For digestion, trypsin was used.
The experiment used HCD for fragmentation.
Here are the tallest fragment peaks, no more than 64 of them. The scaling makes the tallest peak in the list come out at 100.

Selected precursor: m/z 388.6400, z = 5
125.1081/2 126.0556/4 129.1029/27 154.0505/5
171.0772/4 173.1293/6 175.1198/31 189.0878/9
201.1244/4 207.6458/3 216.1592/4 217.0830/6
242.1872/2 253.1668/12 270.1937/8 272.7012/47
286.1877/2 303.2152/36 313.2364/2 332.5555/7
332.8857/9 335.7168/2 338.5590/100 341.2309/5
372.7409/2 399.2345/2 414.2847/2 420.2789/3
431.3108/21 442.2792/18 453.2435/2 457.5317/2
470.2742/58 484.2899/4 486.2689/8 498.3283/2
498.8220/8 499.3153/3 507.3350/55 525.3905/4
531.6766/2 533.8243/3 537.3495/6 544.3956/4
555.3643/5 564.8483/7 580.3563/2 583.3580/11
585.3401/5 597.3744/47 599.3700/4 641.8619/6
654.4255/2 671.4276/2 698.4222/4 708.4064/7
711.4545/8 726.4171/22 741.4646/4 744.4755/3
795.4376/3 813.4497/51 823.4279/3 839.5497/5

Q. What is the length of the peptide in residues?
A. 16 residues.

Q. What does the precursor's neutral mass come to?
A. 1938.164 Da, which is the difference m/z − 1.00728 multiplied by 5.

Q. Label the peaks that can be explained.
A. y1 +R (175.1198); y2 +K (303.2152); y3 +K (431.3108); y3++ (216.1592); y4 +L (544.3956); y4++ (272.7012); y6 +AE (744.4755); y6++ (372.7409); y8++ +LR (507.3350); y8+++ (338.5590); y9++ +D (564.8483); y13+++ (537.3495); b2 +LS (201.1244); b6 (698.4222); y2-NH3 (286.1877); y3-NH3 (414.2847); y3-NH3++ (207.6458); y7-NH3++ (442.2792); y8-H2O++ (498.3283); y8-NH3++ (498.8220); a2 (173.1293); internal-SE-CO (189.0878); internal-SE (217.0830); internal-LK (242.1872); internal-LR (270.1937); internal-LRA (341.2309); internal-ELR (399.2345); internal-LRAE (470.2742); internal-RVID (484.2899); internal-SELR (486.2689)

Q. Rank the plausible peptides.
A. LSELRVIDLRAELKKR
Assignment confidence: highly likely